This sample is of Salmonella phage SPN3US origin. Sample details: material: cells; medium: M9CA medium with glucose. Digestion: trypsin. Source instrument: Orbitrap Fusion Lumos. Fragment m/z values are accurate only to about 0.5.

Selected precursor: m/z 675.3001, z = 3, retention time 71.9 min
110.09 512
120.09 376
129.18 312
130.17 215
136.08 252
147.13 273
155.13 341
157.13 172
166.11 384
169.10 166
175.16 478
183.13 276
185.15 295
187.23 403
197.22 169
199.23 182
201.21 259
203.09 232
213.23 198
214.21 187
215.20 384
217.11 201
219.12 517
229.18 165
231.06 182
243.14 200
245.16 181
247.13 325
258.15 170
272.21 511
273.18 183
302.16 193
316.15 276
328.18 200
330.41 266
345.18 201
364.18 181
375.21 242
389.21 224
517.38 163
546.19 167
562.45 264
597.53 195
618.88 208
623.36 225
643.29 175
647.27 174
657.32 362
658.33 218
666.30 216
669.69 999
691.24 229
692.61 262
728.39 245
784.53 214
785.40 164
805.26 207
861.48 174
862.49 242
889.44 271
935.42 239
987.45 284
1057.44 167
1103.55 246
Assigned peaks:
- 110.09: H immonium
- 120.09: F immonium
- 136.08: Y immonium
- 157.13: y1-H2O
- 175.16: y1
- 219.12: a2
- 229.18: b2-H2O
- 247.13: b2
- 375.21: y3
- 623.36: y5
- 669.69: precursor-H2O^3
- 889.44: y15^2
- 1057.44: y9
Potential peptides:
  M[Oxidation]VGYSFEHGFN[Deamidated]DTFTVR, probability 40%
  another sequence or form, probability 60%
Precursor neutral mass: 2022.878 Da